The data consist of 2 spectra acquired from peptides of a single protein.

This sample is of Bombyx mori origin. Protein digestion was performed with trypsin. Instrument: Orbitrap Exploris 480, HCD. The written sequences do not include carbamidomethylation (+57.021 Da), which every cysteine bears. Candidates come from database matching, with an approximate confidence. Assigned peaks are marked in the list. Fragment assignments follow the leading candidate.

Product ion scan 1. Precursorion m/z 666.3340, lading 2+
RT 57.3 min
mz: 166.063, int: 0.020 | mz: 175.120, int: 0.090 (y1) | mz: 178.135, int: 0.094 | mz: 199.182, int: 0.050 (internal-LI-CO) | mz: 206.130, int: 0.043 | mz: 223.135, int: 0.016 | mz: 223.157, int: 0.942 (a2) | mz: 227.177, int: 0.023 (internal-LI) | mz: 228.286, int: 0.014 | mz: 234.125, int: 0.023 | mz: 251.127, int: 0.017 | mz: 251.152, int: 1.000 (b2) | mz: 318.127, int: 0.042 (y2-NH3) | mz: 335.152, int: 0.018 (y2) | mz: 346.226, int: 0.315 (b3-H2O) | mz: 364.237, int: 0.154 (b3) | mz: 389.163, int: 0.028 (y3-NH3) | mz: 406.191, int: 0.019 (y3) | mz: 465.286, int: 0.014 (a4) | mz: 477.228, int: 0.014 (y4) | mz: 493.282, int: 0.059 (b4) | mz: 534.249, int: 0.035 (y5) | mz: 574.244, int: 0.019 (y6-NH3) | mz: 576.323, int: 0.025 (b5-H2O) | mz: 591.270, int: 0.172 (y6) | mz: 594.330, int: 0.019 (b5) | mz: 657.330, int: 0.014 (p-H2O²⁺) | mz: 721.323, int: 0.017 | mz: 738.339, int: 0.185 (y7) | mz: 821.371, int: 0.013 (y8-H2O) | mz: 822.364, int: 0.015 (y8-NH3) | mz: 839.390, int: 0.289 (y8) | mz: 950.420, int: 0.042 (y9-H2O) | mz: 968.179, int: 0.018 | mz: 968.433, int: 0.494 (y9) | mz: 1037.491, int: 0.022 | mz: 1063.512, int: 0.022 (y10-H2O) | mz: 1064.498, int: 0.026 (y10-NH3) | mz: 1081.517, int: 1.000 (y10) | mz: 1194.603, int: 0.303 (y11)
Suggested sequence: HLIETFGGAACR (99%)

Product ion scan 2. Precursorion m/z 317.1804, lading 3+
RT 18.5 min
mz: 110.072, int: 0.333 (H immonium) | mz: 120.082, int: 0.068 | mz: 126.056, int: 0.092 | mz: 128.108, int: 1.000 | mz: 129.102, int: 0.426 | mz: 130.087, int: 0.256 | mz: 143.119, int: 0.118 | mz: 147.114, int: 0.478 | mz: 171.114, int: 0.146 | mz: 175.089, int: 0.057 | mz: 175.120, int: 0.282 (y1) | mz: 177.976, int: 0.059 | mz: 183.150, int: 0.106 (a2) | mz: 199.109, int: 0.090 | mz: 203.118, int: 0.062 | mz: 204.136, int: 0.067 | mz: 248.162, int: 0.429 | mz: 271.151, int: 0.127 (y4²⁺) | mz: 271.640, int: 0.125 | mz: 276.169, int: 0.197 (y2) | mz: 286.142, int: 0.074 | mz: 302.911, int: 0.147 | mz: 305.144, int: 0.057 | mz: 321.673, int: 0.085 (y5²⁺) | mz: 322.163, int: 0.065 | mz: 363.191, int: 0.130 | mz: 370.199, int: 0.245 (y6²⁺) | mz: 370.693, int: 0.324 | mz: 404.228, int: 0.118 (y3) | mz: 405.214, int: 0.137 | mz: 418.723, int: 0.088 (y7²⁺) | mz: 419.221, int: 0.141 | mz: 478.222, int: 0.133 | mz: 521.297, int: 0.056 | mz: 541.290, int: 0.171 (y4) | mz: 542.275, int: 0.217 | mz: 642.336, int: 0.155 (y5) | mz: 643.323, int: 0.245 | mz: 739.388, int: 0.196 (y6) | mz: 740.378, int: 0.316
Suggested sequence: IPPTHQTR (99%)

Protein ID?
Egg-specific protein (693022, Q17219).

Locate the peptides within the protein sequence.
IPPTHQTR (221-228), HLIETFGGAACR (395-406).

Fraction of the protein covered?
Sequence coverage: 20/559 residues, 4%.